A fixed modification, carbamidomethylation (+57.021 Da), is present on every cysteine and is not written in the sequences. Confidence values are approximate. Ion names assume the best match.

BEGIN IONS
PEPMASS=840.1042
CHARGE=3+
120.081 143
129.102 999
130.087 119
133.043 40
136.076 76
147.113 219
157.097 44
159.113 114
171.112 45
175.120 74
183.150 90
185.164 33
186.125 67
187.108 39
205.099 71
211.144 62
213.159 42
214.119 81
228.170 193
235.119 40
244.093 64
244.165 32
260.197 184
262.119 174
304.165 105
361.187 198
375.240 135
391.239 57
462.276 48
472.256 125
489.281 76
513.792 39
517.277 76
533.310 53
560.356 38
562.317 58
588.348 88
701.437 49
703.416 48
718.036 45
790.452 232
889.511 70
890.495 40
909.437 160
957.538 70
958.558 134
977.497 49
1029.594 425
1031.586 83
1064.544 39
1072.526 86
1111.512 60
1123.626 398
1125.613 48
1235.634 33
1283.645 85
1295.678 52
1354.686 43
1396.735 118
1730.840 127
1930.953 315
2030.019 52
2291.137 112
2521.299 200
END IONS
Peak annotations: y1 +K 147.113; y2 +L 260.197; y3 +M 391.239; y4 +A 462.276; y5 +A 533.310; y7 +GI 703.416; y8 +S 790.452; y9 +V 889.511; y10^2 +H 513.792; y11 +P 1123.626; y11^2 562.317; y12 +C 1283.645; y13 +A 1354.686; y17 1730.840; y18^2 +S 909.437; y19 +L 1930.953; y20 +V 2030.019; y21^2 +N 1072.526; y22 +F 2291.137; b2 +VK 228.170; b3 +F 375.240; b4 +N 489.281; b5 +V 588.348; b6 +L 701.437; b12 1235.634; b21^2 1064.544; y1-H2O 129.102; y1-NH3 130.087; b2-NH3 211.144; b4-NH3 472.256; a5 560.356; internal VS-CO 159.113; internal GI 171.112; internal VL-CO 185.164; internal NV-CO 186.125; internal VS 187.108; internal VL 213.159; internal NV 214.119; internal PH 235.119; internal FN 262.119; internal FNV 361.187; F immonium 120.081; C(cam) immonium 133.043
Match: VKFNVLSGTSMACPHVSGIAAMLK
Reliability: 0.99
Modifications: only the fixed ones
Monoisotopic mass: 2517.2906 Da
Precursor mass error: +0.1 ppm
Explained intensity: 73%
Bonds covered: 18 of 23
Protein match: Subtilisin-like protease (BRADI_2g51440v3, A0A0Q3N0I0)
Organism: Brachypodium distachyon
Measured neutral mass: 2517.291 Da
Stretches of unproven order: V1-K2, G8-M11, G18-I19

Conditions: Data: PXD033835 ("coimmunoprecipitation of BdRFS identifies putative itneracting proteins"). Taxon: Brachypodium distachyon. Sample conditions: material: leaf; health: healthy; extract: co-immunoprecipitation eluate, in-gel trypsin digest. Enzyme used for proteolysis: trypsin. Instrument: Q Exactive HF. Fragment peaks have been charge-reduced to 1+ wherever their charge could be determined.